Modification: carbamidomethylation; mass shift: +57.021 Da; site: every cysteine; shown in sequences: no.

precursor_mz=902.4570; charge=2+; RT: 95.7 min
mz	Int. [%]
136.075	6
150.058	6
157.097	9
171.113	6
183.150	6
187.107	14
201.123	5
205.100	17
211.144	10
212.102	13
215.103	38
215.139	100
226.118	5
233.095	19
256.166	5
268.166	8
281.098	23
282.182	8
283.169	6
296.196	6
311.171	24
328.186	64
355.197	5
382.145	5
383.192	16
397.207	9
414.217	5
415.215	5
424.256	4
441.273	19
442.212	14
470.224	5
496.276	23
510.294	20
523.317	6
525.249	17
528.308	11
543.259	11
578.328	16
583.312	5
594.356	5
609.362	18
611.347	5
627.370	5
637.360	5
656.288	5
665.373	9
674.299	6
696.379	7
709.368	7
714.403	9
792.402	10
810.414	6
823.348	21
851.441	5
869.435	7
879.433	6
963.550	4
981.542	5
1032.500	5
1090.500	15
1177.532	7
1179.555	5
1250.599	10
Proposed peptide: DVLLSVSPGLPNVMTMM [very high]
PTMs: none
Monoisotopic mass: 1802.8981 Da
Protein match: (S)-3-amino-2-methylpropionate transaminase (PSYICH_LOCUS11877, A0A9P0D638)
Location: 135-151
Organism: Psylliodes chrysocephalus
Observed mass: 1802.899 Da
Order taken from the database: D1-V2, P8-L10, P11-M14
Matched peaks:
150.058,y1 +M
281.098,y2 +M
382.145,y3 +T
823.348,y7
1090.500,y10 +PGL
1177.532,y11 +S
215.103,b2 +DV
328.186,b3 +L
441.273,b4 +L
528.308,b5 +S
627.370,b6 +V
714.403,b7 +S
981.542,b10 +PGL
510.294,b5-H2O
609.362,b6-H2O
696.379,b7-H2O
963.550,b10-H2O
187.107,a2
268.166,internal PGL
311.171,internal PNV
355.197,internal SPGL
424.256,internal LPNV
442.212,internal PNVM
543.259,internal PNVMT
578.328,internal PGLPNV
674.299,internal PNVMTM

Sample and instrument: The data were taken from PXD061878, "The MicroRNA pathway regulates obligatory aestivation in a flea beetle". The sample under study is from Psylliodes chrysocephalus. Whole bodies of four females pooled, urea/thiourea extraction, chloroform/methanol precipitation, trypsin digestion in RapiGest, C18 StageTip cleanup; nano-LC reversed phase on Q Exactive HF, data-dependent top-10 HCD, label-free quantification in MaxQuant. Sample details: material: whole body, adult females (pool of 4). Protease: trypsin. Fragmentation by HCD.